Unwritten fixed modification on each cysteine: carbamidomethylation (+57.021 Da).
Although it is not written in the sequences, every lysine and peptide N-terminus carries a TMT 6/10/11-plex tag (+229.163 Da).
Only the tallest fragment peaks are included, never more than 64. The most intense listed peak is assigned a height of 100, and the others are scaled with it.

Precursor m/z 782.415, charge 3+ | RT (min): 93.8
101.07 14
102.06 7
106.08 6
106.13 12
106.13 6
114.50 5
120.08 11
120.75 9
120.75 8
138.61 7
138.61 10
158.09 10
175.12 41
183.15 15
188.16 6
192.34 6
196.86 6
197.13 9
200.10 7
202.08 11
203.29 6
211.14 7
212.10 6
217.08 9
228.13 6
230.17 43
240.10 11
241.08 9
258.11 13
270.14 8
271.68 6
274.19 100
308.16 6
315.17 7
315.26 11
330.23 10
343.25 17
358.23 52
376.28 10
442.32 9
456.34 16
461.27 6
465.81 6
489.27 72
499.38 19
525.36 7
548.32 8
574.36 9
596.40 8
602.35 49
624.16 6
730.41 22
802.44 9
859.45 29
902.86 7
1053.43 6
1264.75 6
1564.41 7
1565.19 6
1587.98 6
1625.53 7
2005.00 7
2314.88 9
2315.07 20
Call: QMIQEQISNLEAQITDVR [very likely, 90%]
Explained intensity: 60%
Bond coverage: 8 of 17
Protein: Keratin, type I cytoskeletal 9 (KRT9, P35527)
Stretches of unproven order: Q6-E11, A12-D16
Fragment matches: y2 at 274.19, b2 at 489.27, b1 at 358.23, b3 at 602.35, whole tag at 230.17, y1 at 175.12, b5 at 859.45, b4 at 730.41, imm Q at 101.07, int QE at 258.11, int QE-18 at 240.10, int SN at 202.08, y1-17 at 158.09, a1 at 330.23, a3 at 574.36, y7 at 802.44, int TD at 217.08, imm E at 102.06, int ISN at 315.17, int AQ at 200.10, a2 at 461.27, int NL at 228.13

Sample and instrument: Sample source (organism): Drosophila melanogaster. The proteins underwent trypsin digestion. Precursor fragmentation: HCD.